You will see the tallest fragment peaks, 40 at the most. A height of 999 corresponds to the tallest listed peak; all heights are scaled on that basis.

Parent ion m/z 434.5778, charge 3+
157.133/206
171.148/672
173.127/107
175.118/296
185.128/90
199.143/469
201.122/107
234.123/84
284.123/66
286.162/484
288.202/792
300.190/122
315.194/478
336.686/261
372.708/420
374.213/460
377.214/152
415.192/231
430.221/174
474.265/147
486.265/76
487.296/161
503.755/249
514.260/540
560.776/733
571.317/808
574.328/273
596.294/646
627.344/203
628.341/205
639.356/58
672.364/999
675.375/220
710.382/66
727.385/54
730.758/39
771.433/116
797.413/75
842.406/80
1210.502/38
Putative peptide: REEVLTSLAQR
Confidence: 99%
Elemental formula: C54H96N18O19
Intensity explained: 24%
Bonds covered: 7 of 10
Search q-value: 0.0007
Organism: Mycolicibacterium smegmatis
Measured neutral mass: 1300.712 Da
Order not shown by the fragments: R1-E3, A9-Q10
What each peak is: 175.118 y1 | 374.213 y3 | 487.296 y4 | 574.328 y5 | 675.375 y6 | 415.192 b3 | 514.260 b4 | 627.344 b5 | 771.433 y7-NH3 | 710.382 b6-H2O | 797.413 b7-H2O | 486.265 a4

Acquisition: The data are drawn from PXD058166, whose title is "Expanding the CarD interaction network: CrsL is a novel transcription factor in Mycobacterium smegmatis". Sample species: Mycolicibacterium smegmatis. Recorded for this sample: material: cells; genotype: ApeB-FLAG; treatment: anhydrotetracycline induction; dose: 10 ng/mL anhydrotetracycline; time: stationary phase (24 h); medium: Middlebrook 7H9 with 0.2% glycerol and 0.05% Tween 80; extract: anti-FLAG immunoprecipitation eluate. Proteins were proteolysed with trypsin. Mass spectrometer: Orbitrap Fusion Lumos. Fragmentation method: HCD.